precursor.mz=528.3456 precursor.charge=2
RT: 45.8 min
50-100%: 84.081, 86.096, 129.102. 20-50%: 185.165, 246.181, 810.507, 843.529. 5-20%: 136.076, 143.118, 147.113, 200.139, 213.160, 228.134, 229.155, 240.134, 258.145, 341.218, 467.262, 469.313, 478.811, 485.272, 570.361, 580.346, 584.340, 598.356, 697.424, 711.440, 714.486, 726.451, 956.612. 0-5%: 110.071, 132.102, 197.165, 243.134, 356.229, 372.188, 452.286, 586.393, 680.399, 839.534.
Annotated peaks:
| m/z | ion |
|---|---|
| 84.08 | imm K-NH3 |
| 86.10 | imm L/I |
| 185.17 | a2 |
| 200.14 | internal NL-CO |
| 213.16 | b2 |
| 228.13 | internal NL |
| 229.16 | y2-NH3 |
| 240.13 | internal EK-H2O |
| 243.13 | internal LE |
| 246.18 | y2 |
| 258.15 | internal EK |
| 341.22 | internal NLI |
| 356.23 | internal KNL |
| 372.19 | internal EKN |
| 452.29 | b4-H2O |
| 469.31 | internal KNLI |
| 478.81 | y8++ |
| 485.27 | internal LEKN |
| 584.34 | b5 |
| 586.39 | y5 |
| 680.40 | b6-NH3 |
| 697.42 | b6 |
| 714.49 | y6 |
| 810.51 | b7 |
| 843.53 | y7 |
| 956.61 | y8 |
What it could be:
* VLEKNLIKV: near certain
Calculated mass: 1054.6750 Da; Cleavages seen: 7 of 8; Precursor neutral mass: 1054.677 Da

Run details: Sample origin: Homo sapiens. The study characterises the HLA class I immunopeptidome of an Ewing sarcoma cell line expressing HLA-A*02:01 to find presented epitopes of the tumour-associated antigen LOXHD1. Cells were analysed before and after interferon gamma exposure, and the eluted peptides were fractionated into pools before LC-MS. Sample details: run type: fraction series; strain: SK-N-MC expressing HLA-A*02:01; material: cells; health: Ewing sarcoma; treatment: interferon gamma; dose: 100 IU/mL; time: 24 h; extract: HLA class I peptides (bb7.2 immunoprecipitation); fraction: 9. The samples were not digested with a protease. Acquired on Orbitrap Fusion with HCD.